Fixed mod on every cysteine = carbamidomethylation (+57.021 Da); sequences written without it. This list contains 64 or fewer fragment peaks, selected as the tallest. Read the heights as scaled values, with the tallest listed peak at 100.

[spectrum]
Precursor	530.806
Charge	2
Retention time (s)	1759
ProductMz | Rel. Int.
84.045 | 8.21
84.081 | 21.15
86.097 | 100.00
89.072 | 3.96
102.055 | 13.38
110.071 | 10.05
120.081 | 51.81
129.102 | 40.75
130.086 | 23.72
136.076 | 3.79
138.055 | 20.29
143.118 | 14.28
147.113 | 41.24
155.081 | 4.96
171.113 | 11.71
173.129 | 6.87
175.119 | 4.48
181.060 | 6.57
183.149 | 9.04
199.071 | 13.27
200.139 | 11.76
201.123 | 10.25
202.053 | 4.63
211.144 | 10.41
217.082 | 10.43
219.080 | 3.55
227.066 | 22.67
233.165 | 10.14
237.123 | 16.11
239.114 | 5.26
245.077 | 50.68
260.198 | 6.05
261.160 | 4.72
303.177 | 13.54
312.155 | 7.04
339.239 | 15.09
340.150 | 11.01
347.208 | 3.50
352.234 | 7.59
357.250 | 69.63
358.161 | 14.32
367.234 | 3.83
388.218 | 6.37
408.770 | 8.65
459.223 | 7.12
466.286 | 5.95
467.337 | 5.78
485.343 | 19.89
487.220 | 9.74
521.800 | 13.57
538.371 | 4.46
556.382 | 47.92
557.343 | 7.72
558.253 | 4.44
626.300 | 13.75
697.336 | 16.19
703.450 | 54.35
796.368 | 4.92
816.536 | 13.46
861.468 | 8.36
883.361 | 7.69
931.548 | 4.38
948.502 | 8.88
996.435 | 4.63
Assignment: EDLFAKPIK (confidence 99%)
Mods: none
Elemental formula: C50H81N11O14
Monoisotopic mass: 1059.5964 Da
Bonds covered: 8 of 8
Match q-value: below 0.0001
Protein: ABM domain-containing protein (SMACR_08212, A0A8S8ZF44)
Protein positions: 84-92
Taxon: Sordaria macrospora
Labelled peaks: 147.113 y1; 260.198 y2; 357.250 y3; 485.343 y4; 556.382 y5; 703.450 y6; 816.536 y7; 408.770 y7++; 466.286 y8++; 245.077 b2; 358.161 b3; 129.102 y1-H2O; 130.086 y1-NH3; 339.239 y3-H2O; 467.337 y4-H2O; 227.066 b2-H2O; 340.150 b3-H2O; 487.220 b4-H2O; 558.253 b5-H2O; 102.055 a1; 217.082 a2; 521.800 prec-H2O++; 183.149 internal PI-CO; 200.139 internal AK; 211.144 internal PI; 233.165 internal LF-CO; 261.160 internal LF; 347.208 internal FAK; 84.045 imm E-H2O; 84.081 imm K-NH3; 86.097 imm L/I; 120.081 imm F

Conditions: The sample derives from Sordaria macrospora. Sample conditions: strain: R19027 (wild type); genotype: wild type; genome: PRJNA391581; material: mycelium; time: 7 days; medium: BMM liquid medium; method: trypsin digestion, pH 8. The proteins underwent trypsin digestion.